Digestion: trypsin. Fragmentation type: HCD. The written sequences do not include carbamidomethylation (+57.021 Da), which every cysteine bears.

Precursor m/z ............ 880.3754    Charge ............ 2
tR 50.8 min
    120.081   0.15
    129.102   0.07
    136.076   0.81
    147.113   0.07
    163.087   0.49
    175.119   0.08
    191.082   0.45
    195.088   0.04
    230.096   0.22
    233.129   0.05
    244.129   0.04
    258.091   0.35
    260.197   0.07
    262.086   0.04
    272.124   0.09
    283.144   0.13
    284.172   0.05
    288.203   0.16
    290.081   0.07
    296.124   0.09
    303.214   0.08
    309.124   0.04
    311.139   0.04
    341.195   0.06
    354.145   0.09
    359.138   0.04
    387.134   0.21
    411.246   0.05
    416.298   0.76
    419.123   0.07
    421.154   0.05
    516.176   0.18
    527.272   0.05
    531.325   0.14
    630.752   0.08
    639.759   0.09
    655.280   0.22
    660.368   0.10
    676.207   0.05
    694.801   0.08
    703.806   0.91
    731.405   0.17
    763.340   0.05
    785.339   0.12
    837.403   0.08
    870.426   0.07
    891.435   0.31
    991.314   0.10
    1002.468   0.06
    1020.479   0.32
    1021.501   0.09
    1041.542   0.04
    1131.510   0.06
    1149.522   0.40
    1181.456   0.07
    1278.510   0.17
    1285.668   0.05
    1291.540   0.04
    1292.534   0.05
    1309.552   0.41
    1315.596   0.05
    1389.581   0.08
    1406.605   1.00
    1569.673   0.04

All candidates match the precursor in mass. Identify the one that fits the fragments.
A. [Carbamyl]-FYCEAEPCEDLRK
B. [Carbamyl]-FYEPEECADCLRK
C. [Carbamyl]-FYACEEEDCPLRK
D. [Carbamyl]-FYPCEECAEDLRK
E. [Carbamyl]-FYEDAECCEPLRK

D, [Carbamyl]-FYPCEECAEDLRK.

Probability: 99%
Labelled peaks: 1406.605 is y11, 703.806 is y11(2+), 136.076 is imm(Y), 416.298 is y3, 163.087 is a1, 191.082 is b1, 1309.552 is y10, 1149.522 is y9, 258.091 is int. PC, 1020.479 is y8, 891.435 is y7, 230.096 is int. PC-CO, 655.280 is y10(2+), 387.134 is int. PCE, 516.176 is int. PCEE, 731.405 is y6, 120.081 is imm(F), 531.325 is y4, 785.339 is y12(2+), 660.368 is y5, 354.145 is b2, 694.801 is y11-H2O(2+), 1389.581 is y11-NH3, 303.214 is y2, 129.102 is y1-H2O, 290.081 is int. CE, 419.123 is int. CEE, 147.113 is y1, 1131.510 is y9-H2O, 1002.468 is y8-H2O, 1292.534 is y10-NH3, 421.154 is int. YPC, 676.207 is int. PCEEC, 262.086 is int. CE-CO, 1569.673 is y12, 1291.540 is y10-H2O